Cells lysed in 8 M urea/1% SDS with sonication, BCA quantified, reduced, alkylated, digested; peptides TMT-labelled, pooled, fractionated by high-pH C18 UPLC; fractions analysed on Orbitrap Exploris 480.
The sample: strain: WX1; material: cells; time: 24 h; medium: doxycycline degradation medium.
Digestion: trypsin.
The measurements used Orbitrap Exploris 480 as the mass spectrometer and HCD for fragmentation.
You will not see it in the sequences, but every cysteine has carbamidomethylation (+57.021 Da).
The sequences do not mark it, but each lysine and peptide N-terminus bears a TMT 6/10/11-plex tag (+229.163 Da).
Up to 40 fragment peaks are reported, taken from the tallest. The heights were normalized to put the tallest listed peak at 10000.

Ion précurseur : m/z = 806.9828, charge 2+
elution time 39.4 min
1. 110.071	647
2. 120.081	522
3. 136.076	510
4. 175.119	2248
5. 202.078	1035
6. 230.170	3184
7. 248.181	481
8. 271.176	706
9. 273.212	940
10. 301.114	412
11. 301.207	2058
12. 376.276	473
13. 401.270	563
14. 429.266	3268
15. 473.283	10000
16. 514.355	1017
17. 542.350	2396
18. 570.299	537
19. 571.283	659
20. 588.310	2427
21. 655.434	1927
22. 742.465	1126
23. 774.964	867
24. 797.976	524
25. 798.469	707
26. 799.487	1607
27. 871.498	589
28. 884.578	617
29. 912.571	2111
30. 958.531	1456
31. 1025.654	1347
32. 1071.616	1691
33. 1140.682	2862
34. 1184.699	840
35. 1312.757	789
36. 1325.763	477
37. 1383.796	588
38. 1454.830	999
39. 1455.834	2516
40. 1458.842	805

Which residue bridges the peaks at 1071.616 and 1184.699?
The match is leucine or isoleucine (L/I): gap 113.083, residue mass 113.084.

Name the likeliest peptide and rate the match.
1) AQILSGLLN[Deamidated]GQIR, 0.90
2) AQIISGLLN[Deamidated]GQIR, 0.10
The I/L forms fit the peaks equally well.

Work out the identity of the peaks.
473.283 is y4; 429.266 is b2; 230.170 is intact tag; 1140.682 is b9; 588.310 is y5; 542.350 is b3; 175.119 is y1; 912.571 is b7; 301.207 is b1; 655.434 is b4; 1071.616 is y10; 799.487 is b6; 958.531 is y9; 1025.654 is b8; 742.465 is b5; 514.355 is a3; 273.212 is a1; 1184.699 is y11; 1312.757 is y12; 798.469 is parent-NH3++; 271.176 is y2-NH3; 571.283 is y5-NH3; 884.578 is a7; 871.498 is y8; 401.270 is a2; 797.976 is parent-H2O++; 1325.763 is b11; 301.114 is int N[Deamidated]GQ

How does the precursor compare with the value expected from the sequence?
That is an error of 0.0 ppm, since the calculated m/z is 806.9828.

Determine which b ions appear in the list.
b1, b2, b3, b4, b5, b6, b7, b8, b9 and b11.